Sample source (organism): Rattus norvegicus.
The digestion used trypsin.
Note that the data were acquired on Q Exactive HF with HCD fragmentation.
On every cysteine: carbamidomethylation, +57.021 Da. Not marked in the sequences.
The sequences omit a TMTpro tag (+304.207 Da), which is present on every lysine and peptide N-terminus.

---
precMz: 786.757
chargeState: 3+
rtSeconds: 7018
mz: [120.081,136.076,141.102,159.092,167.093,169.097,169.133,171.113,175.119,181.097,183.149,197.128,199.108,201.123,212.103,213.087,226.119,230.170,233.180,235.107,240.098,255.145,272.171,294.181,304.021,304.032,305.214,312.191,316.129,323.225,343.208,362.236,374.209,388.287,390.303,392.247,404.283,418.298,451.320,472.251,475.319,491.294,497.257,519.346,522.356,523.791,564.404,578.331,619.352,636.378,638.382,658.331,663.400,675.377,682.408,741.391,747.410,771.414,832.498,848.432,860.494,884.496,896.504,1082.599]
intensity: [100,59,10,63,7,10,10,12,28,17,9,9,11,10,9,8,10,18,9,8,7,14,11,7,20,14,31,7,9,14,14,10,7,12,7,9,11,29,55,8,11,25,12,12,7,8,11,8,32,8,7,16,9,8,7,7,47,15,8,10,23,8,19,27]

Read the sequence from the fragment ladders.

The precursor at m/z 786.757, charge 3+, has a neutral mass of 2357.249 Da.

y-ion series, C-terminus onward, starting at 19.018 (water plus a proton):
y1 175.119: +156.101 = R
y2 272.171: +97.052 = P
y3 343.208: +71.037 = A
y4 472.251: +129.043 = E
y5 658.331: +186.080 = W
y6 771.414: +113.083 = L/I
y7 884.496: +113.082 = L/I
y9 1082.599: +198.103 = tentatively P + T, order unknown
What remains between the final y ion and the whole peptide (MH+)? 1275.66 = unidentified residues

The b ions, taken from the N-terminus, build up from a proton (1.007):
b1 491.294: +490.287 = W with the terminal +304.21
b2 619.352: +128.058 = Q
b3 747.410: +128.058 = Q
b4 860.494: +113.084 = L/I

Given the precursor mass, the b ion at 860.494 and the y ion at 1082.599 break bonds that are 416.17 apart: unidentified residues

Partial sequence: WQQL<gap 416.17><gap 198.103>LLWEAPR. Any L could be I.

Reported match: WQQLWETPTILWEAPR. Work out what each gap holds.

- WET: calculated 416.170, observed 416.17
- PT: calculated 198.100, observed 198.103
Total: 2357.249 Da calculated, 2357.249 Da from the precursor.

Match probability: 99%
Labelled peaks: 159.09 Imm-W, 175.12 y1, 255.15 y2-NH3, 272.17 y2, 294.18 int. PTI-H2O, 305.21 tag ion, 312.19 int. PTI, 343.21 y3, 472.25 y4, 491.29 b1, 619.35 b2, 658.33 y5, 747.41 b3, 771.41 y6, 832.50 a4, 860.49 b4, 884.50 y7, 1082.60 y9